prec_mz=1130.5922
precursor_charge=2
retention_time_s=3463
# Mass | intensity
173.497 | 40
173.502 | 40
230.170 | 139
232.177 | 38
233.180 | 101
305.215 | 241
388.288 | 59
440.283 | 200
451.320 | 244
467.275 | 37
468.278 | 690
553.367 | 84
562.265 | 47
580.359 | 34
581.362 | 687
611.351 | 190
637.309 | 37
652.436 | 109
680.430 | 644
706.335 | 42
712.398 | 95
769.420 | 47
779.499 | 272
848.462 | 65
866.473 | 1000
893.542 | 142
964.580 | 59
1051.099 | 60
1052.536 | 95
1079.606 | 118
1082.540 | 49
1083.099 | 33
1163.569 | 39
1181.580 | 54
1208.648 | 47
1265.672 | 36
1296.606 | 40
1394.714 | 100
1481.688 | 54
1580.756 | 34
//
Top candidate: [+304.2071]-YLVVNADEGEPGTC[+57.0215]K[+304.2071]
Posterior probability: 99%
Modifications: a TMTpro tag on the N-terminus, carbamidomethylation on C14 and a TMTpro tag on K15 | Precursor error: -0.2 ppm | Intensity explained: 88% | Backbone bonds with an ion: 14 of 14 | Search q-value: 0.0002 | Source protein: NADH dehydrogenase [ubiquinone] flavoprotein 1, mitochondrial (Ndufv1, A0A8I6ALF5) | Taxon: Rattus norvegicus | Order taken from the database: none
Peak identities: {"y5": 866.473, "b1": 468.278, "b2": 581.362, "b3": 680.430, "b4": 779.499, "y1": 451.320, "intact tag": 305.215, "a1": 440.283, "y2": 611.351, "b5": 893.542, "b7": 1079.606, "a3": 652.436, "b10": 1394.714, "y7": 1052.536, "y3": 712.398, "a2": 553.367, "y5-H2O": 848.462, "b6": 964.580, "y8": 1181.580, "y11": 1481.688, "b8": 1208.648, "y4": 769.420, "y9": 1296.606, "y8-H2O": 1163.569, "b9": 1265.672, "y12": 1580.756}

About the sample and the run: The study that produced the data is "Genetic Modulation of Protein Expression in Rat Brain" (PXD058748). Sample from Rattus norvegicus. Experimental condition: material: whole brain. The peptides result from digestion with trypsin. Peptides were fragmented with HCD and the spectra were recorded on Orbitrap Fusion.